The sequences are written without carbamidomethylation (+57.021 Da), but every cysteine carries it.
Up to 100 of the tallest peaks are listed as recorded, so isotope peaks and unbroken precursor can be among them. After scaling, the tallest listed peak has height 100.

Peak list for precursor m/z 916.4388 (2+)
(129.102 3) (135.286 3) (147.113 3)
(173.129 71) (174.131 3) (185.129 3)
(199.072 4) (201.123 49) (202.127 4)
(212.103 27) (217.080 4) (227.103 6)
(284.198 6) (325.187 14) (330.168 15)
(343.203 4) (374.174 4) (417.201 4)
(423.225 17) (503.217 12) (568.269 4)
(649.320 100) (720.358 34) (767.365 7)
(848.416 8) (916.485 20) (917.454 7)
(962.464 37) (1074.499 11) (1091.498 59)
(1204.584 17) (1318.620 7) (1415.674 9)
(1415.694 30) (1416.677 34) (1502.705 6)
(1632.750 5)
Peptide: TVESPNIENQAPEFEK (0.99)
PTMs: none
Chemical formula: C79H122N20O30
Bonds covered: 12 of 15
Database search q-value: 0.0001
Protein: Uncharacterized protein LOC113503897 (LOC113503897, A0A7E5WM74)
Position in protein: 105-120
Order not fixed by the main ion series: T1-V2, P12-E13, F14-E15
Ion assignments: 649.32 -> y5+, 173.13 -> a2+, 1091.50 -> y9+, 201.12 -> b2+, 962.46 -> y8+, 720.36 -> y6+, 212.10 -> int(PN), 1204.58 -> y10+, 423.23 -> y3+, 330.17 -> b3+, 325.19 -> int(PNI), 503.22 -> int(PEFE), 1415.67 -> y12+, 848.42 -> y7+, 1318.62 -> y11+, 1502.71 -> y13+, 227.10 -> int(PE), 202.13 -> b2+ M+1, 374.17 -> int(PEF), 199.07 -> int(ES-H2O), 568.27 -> int(PNIEN), 217.08 -> int(ES), 417.20 -> b4+, 174.13 -> a2+ M+1, 129.10 -> y1-H2O+, 147.11 -> y1+

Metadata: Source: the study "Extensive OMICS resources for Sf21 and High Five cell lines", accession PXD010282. Species listed for the study: Spodoptera frugiperda and Trichoplusia ni. Sample details: strain: High Five; material: cells; extract: tryptic peptides, high pH reversed-phase prefractionated; method: MaxQuant Andromeda peak list, HCD FTMS. The protease used was trypsin. Processing: isotope clusters collapsed and converted to charge 1; other peaks left as measured.